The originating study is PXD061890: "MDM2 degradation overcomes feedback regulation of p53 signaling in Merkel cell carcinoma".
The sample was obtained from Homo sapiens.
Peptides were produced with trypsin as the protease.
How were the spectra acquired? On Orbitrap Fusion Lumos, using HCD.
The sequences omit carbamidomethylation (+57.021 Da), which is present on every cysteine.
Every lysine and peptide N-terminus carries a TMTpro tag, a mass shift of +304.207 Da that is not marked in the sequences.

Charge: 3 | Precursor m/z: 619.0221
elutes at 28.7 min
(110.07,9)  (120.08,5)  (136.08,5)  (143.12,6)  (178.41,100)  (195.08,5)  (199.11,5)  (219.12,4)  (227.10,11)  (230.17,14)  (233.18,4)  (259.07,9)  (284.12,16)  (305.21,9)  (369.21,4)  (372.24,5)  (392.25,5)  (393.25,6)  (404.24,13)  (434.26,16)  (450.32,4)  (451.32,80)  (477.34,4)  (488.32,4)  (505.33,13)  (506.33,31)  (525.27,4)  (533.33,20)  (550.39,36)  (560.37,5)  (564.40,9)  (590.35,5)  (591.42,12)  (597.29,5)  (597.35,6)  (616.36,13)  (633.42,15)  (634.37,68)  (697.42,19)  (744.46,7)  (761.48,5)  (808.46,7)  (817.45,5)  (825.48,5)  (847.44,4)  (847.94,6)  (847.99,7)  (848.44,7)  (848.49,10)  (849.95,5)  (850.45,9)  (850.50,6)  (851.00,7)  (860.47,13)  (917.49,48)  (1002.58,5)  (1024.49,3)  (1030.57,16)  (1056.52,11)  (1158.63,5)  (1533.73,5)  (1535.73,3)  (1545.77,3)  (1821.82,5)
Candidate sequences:
1. EVTPEGLQM[Oxidation]VK - 0.99
Modified residues: oxidation on M9
Theoretical neutral mass: 1854.0418 Da
Bond coverage: 9 of 10
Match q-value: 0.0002
Protein: Bifunctional phosphoribosylaminoimidazole carboxylase/phosphoribosylaminoimidazole succinocarboxamide synthetase (PAICS, P22234)
Observed mass: 1854.044 Da
Order not shown by the fragments: P4-E5
Annotation:
451.32 → y1
634.37 → b3
917.49 → b6
550.39 → y2
533.33 → b2
697.42 → y3
1030.57 → b7
434.26 → b1
284.12 → internal PEG
633.42 → y3-64
860.47 → b5
505.33 → a2
616.36 → b3-18
227.10 → internal PE
305.21 → intact tag
808.46 → y4-17
825.48 → y4
199.11 → internal TP
1002.58 → a7
761.48 → y4-64
1158.63 → b8
525.27 → internal PEGLQ